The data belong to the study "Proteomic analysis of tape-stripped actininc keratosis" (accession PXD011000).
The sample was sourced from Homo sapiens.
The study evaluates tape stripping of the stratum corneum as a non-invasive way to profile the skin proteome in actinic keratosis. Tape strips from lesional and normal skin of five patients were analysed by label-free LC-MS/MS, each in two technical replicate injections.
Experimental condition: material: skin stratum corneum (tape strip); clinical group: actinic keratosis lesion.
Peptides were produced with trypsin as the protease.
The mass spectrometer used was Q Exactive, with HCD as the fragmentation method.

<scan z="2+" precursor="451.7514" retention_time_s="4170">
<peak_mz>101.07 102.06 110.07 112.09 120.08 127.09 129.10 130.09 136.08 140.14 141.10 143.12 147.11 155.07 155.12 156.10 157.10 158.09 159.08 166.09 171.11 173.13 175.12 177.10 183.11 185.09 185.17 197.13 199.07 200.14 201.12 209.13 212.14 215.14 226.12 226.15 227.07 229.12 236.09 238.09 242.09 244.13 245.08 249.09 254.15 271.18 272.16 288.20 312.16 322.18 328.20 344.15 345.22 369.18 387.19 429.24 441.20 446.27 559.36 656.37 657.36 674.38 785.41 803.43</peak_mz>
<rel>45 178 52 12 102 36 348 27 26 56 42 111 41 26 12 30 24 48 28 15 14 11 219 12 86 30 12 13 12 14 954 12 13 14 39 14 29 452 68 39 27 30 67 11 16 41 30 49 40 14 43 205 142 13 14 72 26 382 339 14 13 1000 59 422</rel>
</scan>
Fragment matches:
| m/z | ion |
|---|---|
| 175.12 | y1 |
| 288.20 | y2 |
| 345.22 | y3 |
| 446.27 | y4 |
| 559.36 | y5 |
| 674.38 | y6 |
| 803.43 | y7 |
| 229.12 | b2 |
| 344.15 | b3 |
| 158.09 | y1-NH3 |
| 271.18 | y2-NH3 |
| 328.20 | y3-NH3 |
| 429.24 | y4-NH3 |
| 656.37 | y6-H2O |
| 657.36 | y6-NH3 |
| 785.41 | y7-H2O |
| 201.12 | a2 |
| 143.12 | internal-GL-CO |
| 159.08 | internal-TG |
| 171.11 | internal-GL |
| 197.13 | internal-IT-H2O |
| 215.14 | internal-IT |
| 227.07 | internal-ED-H2O |
| 245.08 | internal-ED |
| 254.15 | internal-ITG-H2O |
| 272.16 | internal-ITG |
| 387.19 | internal-DITG |
| 102.06 | immonium E |
| 112.09 | immonium R-NH3 |
Proposed peptide: VEDITGLR (almost certain)
PTMs: none
Formula: C38H67N11O14
Theoretical neutral mass: 901.4869 Da
Precursor mass error: +1.5 ppm
Protein: Desmoplakin (DSP, P15924)
Protein positions: 2794-2801